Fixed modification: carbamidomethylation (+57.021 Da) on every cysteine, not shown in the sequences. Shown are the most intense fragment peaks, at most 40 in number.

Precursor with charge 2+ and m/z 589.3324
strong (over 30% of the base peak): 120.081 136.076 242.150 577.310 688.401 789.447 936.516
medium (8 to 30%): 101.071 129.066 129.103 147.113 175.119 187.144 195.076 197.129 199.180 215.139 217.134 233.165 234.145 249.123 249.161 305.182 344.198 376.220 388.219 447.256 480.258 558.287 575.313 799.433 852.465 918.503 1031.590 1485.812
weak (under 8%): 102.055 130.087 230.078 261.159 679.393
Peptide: GALFTLQAAASK
Match probability: 99%
Elemental formula: C53H88N14O16
Error: -0.0 ppm
Matched intensity: 71%
Bond coverage: 10 of 11
Protein match: Variant surface glycoprotein MITAT 1.2 (P26332)
Residues: 53-64
Taxon: Trypanosoma brucei
Precursor neutral mass: 1176.650 Da
Residues the ladder does not order: G1-A2
Ion assignments: {"y8": 789.447, "imm F": 120.081, "y9": 936.516, "b3": 242.150, "y7": 688.401, "y5": 447.256, "y6": 575.313, "y9-H2O": 918.503, "y4": 376.220, "y3": 305.182, "int(TL-H2O)": 197.129, "y2": 234.145, "int(LF-CO)": 233.165, "y1": 147.113, "a2": 101.071, "y6-NH3": 558.287, "y1-H2O": 129.103, "y10-H2O": 1031.590, "int(TL)": 215.139, "b2": 129.066, "int(FT)": 249.123, "int(TL-CO)": 187.144, "y1-NH3": 130.087, "int(LF)": 261.159}

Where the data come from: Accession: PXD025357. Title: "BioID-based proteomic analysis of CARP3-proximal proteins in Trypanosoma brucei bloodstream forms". Species: Trypanosoma brucei. Sample details: material: cells; time: bloodstream form. Enzyme used for proteolysis: trypsin. The mass spectrometer was Q Exactive. Peaks come from MaxQuant's processed lists, in which most multiply charged fragments are given as 1+.